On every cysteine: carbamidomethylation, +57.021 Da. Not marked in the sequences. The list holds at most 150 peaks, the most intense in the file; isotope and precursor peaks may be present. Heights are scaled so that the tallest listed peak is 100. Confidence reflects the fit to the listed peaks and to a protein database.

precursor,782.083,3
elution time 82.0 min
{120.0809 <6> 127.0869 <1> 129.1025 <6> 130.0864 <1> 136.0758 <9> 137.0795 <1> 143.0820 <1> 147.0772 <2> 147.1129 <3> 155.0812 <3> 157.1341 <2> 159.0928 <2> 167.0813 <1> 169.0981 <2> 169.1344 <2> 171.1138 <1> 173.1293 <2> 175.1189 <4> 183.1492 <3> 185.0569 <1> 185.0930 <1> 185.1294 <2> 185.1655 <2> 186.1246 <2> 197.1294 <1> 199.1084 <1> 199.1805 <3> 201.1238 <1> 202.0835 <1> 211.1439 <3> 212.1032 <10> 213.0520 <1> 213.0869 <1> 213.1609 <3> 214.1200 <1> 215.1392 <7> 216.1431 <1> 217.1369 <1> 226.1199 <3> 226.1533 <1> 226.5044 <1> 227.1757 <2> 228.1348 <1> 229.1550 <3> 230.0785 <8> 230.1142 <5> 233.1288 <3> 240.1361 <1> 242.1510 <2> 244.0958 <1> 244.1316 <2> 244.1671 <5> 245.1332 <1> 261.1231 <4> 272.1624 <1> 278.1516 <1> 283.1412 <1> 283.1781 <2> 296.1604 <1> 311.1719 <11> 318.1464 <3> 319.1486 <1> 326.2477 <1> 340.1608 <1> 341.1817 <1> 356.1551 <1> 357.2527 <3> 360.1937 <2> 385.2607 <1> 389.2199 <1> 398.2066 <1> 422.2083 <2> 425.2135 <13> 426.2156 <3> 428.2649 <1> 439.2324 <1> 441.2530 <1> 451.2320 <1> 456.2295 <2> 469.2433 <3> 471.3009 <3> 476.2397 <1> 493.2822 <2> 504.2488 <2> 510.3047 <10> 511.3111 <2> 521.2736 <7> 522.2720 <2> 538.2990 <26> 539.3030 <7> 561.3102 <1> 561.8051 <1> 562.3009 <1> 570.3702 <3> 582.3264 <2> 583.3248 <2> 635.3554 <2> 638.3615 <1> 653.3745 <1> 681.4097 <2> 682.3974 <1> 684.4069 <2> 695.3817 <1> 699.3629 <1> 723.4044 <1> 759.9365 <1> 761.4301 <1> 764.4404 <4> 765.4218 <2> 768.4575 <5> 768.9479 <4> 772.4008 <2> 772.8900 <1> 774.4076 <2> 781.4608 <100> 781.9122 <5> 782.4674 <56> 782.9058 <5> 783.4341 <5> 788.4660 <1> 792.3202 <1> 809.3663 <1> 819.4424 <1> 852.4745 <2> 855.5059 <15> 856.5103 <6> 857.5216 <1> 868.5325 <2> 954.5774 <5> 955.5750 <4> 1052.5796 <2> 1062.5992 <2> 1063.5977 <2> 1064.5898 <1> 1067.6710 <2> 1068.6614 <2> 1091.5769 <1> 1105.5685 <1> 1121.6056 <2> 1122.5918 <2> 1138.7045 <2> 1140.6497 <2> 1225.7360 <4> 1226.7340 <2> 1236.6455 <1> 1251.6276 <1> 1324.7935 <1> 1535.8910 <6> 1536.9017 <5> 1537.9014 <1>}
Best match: DNYGPYVPNVSAIVPSTGKPIR - very likely
Mods: none
Formula: C106H166N28O32
Monoisotopic mass: 2343.2223 Da
Bonds covered: 11 of 21
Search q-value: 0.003
Neutral mass: 2343.227 Da
Order taken from the database: D1-N2, Y3-V7, P8-N9, P15-T17, G18-K19, P20-I21
Peak identities: 175.1189 is y1 | 385.2607 is y3 | 570.3702 is y5 | 855.5059 is y8 | 428.2649 is y8^2 | 954.5774 is y9 | 1067.6710 is y10 | 1138.7045 is y11 | 1225.7360 is y12 | 1324.7935 is y13 | 1535.8910 is y15 | 768.4575 is y15^2 | 230.0785 is b2 | 809.3663 is b7 | 759.9365 is y15-17^2 | 213.0520 is b2-17 | 792.3202 is b7-17 | 202.0835 is a2 | 272.1624 is internal SAI | 283.1781 is internal GKP | 311.1719 is internal VPN | 318.1464 is internal YGP | 360.1937 is internal PYV | 398.2066 is internal PNVS | 469.2433 is internal PNVSA | 582.3264 is internal PNVSAI | 136.0758 is immonium Y | 137.0795 is immonium Y M+1 | 319.1486 is internal YGP M+1 | 856.5103 is y8 M+1 | 955.5750 is y9 M+1 | 1226.7340 is y12 M+1 | 1536.9017 is y15 M+1 | 1537.9014 is y15 M+2

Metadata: This one is from Sporothrix sp. Cleaved with trypsin. Spectra were recorded on Orbitrap Exploris 480 using HCD fragmentation.